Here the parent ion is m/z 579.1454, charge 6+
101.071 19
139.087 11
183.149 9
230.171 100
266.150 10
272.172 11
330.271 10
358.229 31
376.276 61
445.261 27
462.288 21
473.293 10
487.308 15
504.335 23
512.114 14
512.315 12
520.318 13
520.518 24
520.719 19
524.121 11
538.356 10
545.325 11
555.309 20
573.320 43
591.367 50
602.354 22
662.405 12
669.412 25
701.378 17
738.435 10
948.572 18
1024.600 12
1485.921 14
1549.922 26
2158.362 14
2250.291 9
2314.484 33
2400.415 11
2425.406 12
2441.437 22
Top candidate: (tmt)-QSQQPM(ox)K(tmt)PIS(ph)PVK(tmt)DPVS(ph)PASQK(tmt)
Confidence: probable
Elemental formula: C135[13C]16H255N33[15N]4O48P2S
Backbone bonds with an ion: 8 of 21
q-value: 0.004
Protein: TP53-binding protein 1 (TP53BP1, Q12888)
Species: Homo sapiens
Observed mass: 3468.829 Da
Stretches of unproven order: P5-P18
Interpreted peaks: y1 376.276; y2 504.335; y3 591.367; y4 662.405; b1 358.229; b2 445.261; b3 573.320; b4 701.378; y2-NH3 487.308; y8-H3PO4 1024.600; b3-H2O 555.309; b14-H3PO4 2250.291; a3 545.325; int(PM(ox)K(tmt)) 602.354; int(PVK(tmt)D) 669.412; immonium Q 101.071; cleaved tag 230.171

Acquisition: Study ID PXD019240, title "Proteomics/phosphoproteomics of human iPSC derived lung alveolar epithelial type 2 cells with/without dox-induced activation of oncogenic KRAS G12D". The analysed material came from Homo sapiens. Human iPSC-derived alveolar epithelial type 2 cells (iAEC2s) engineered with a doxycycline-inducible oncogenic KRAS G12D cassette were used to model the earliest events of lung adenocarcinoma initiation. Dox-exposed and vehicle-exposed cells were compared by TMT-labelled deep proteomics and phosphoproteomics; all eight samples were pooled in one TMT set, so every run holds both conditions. Conditions of this sample: strain: iPSC line with NKX2-1 GFP and SFTPC tdTomato reporters; material: iPSC-derived alveolar epithelial type 2 cells; genotype: doxycycline-inducible KRAS G12D in AAVS1; extract: phosphopeptide enrichment; tmt mix: doxycycline vs vehicle. The protease used was trypsin. Instrument = Q Exactive HF-X. These are deconvoluted peaks, so an ion of higher charge, the precursor included, can appear at its 1+ m/z.